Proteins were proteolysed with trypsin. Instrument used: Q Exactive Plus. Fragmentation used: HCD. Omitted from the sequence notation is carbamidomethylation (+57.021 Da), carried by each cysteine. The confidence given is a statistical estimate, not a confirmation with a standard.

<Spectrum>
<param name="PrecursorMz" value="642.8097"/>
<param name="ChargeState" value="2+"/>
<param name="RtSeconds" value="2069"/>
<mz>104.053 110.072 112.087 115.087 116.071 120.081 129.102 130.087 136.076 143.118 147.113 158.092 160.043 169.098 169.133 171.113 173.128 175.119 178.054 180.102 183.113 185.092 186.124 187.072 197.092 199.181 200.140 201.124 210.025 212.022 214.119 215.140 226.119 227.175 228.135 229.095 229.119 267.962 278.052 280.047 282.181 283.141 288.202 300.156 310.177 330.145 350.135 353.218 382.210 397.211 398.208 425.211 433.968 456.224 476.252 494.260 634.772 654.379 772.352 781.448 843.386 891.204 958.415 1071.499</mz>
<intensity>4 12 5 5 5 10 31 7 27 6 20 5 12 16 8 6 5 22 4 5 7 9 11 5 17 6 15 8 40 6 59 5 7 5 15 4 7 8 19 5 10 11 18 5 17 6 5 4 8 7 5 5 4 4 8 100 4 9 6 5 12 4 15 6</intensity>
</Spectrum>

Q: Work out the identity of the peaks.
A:
147.11: y1
310.18: y2
397.21: y3
494.26: y4
772.35: y6
843.39: y7
958.42: y8
1071.50: y9
214.12: b2
129.10: y1-H2O
130.09: y1-NH3
476.25: y4-H2O
197.09: b2-NH3
186.12: a2
185.09: PS internal
187.07: DA internal
200.14: NL-CO internal
201.12: LD-CO internal
228.14: NL internal
229.12: LD internal
300.16: LDA internal
350.14: DAY internal
136.08: Imm-Y

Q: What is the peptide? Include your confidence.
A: VNLDAYDPSYK
Estimated confidence: 99%